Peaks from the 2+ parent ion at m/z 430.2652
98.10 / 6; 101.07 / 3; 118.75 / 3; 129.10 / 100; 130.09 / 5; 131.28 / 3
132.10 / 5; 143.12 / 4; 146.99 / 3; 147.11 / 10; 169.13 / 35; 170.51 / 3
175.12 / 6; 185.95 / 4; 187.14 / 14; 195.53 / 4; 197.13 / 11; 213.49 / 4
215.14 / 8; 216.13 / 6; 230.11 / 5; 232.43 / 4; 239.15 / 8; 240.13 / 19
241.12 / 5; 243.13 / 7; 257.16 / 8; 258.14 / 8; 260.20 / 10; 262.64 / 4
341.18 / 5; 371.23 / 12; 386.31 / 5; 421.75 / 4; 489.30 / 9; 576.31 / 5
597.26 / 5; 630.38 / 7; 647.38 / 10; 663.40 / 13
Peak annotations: 132.10 -> y1 +L, 260.20 -> y2 +K, 489.30 -> y4 +TQ, 258.14 -> b2 +KE, 371.23 -> b3 +I, 240.13 -> b2-H2O, 241.12 -> b2-NH3, 421.75 -> precursor-NH3++, 101.07 -> imm. Q
Matches:
* KEITQKL | 60%
* ELKLTQK | 35%
Another sequence also explains some of the peaks.
Precursor neutral mass: 858.516 Da

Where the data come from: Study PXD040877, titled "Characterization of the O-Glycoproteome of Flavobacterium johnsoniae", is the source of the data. Origin (species): Flavobacterium johnsoniae UW101. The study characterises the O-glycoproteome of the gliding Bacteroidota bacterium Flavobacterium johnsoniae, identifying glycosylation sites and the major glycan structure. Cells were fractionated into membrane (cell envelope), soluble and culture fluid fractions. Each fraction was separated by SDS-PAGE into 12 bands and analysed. Sample conditions: strain: UW101; extract: SDS-PAGE gel bands, trypsin digest. Protease used: trypsin. Measured on Orbitrap Fusion Lumos.